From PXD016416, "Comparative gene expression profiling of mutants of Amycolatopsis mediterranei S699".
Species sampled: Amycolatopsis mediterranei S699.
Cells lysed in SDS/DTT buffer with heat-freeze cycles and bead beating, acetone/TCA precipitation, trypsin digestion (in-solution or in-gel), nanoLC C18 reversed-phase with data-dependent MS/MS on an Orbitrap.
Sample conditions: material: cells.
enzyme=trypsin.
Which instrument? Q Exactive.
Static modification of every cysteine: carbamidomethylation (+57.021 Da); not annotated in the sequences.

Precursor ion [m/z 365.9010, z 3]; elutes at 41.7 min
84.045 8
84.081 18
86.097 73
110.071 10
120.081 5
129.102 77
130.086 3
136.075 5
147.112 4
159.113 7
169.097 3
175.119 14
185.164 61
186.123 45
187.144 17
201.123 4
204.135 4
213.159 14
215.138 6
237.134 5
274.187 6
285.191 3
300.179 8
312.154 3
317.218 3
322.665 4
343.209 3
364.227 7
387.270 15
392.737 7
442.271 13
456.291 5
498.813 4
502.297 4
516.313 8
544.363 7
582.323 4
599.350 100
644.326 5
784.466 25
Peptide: VLVGKPDVIR [99%]
Modified residues: none; Molecular formula: C50H90N14O13; Error: -0.0 ppm; Explained intensity: 68%; Bond coverage: 8 of 9; From protein: MoxR-like ATPase (RAM_32145, A0A9R0P2F0); Position in protein: 20-29; Taxon: Amycolatopsis mediterranei
Assigned peaks:
y1 175.12
y3 387.27
y4 502.30
y5 599.35
y5++ 300.18
y6++ 364.23
y7 784.47
y7++ 392.74
y8++ 442.27
y9++ 498.81
b2 213.16
y5-NH3 582.32
a2 185.16
int. GK 186.12
int. VGK 285.19
int. PDV 312.15
imm K-NH3 84.08
imm L/I 86.10